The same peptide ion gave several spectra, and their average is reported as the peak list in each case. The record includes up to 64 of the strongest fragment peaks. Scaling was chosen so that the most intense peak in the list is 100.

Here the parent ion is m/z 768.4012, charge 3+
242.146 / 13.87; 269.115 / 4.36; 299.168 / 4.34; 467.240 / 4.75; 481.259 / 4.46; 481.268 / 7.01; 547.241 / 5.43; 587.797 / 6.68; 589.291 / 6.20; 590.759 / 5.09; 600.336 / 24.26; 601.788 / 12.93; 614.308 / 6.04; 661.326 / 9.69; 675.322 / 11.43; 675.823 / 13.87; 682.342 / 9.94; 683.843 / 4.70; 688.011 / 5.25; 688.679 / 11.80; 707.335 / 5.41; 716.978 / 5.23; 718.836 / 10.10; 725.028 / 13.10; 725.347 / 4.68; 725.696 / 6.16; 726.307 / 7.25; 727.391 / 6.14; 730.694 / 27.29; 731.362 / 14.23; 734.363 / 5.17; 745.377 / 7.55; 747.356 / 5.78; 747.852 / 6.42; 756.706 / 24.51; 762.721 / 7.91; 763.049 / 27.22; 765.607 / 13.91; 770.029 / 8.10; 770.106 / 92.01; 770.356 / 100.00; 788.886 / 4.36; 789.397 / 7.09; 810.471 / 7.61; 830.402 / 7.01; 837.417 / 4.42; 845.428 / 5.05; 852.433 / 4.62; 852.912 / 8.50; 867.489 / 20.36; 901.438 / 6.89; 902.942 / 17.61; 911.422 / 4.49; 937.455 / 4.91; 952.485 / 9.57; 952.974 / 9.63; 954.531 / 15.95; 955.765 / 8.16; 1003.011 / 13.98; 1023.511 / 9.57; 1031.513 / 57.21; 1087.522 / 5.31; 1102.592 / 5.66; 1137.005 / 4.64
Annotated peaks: b2 (242.15) | b3 (299.17) | b9-H2O²⁺ (467.24) | b5-H2O (481.27) | y6 (600.34) | b11²⁺ (601.79) | b6 (614.31) | b12²⁺ (675.32) | b12²⁺ 13C (675.82) | y20³⁺ (688.01) | b13²⁺ (718.84) | b7 (727.39) | y21³⁺ (730.69) | y14²⁺ (745.38) | b14²⁺ (747.36) | b14²⁺ 13C (747.85) | p-NH3³⁺ (762.72) | y15²⁺ (788.89) | y15²⁺ 13C (789.40) | y8 (810.47) | y16²⁺ (845.43) | b16²⁺ (852.43) | y9 (867.49) | y17²⁺ (902.94) | y18²⁺ (952.49) | y18²⁺ 13C (952.97) | y10 (954.53) | y19²⁺ (1003.01) | y20²⁺ (1031.51)
ID: LQGTVDLSHNHFSGPIPASLGR
Reliability: almost certain
PTMs: none; Chemical formula: C101H159N31O31; Monoisotopic mass: 2302.1818 Da; Explained intensity: 43%

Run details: The analysed material came from Zea mays. Fragmented using CID.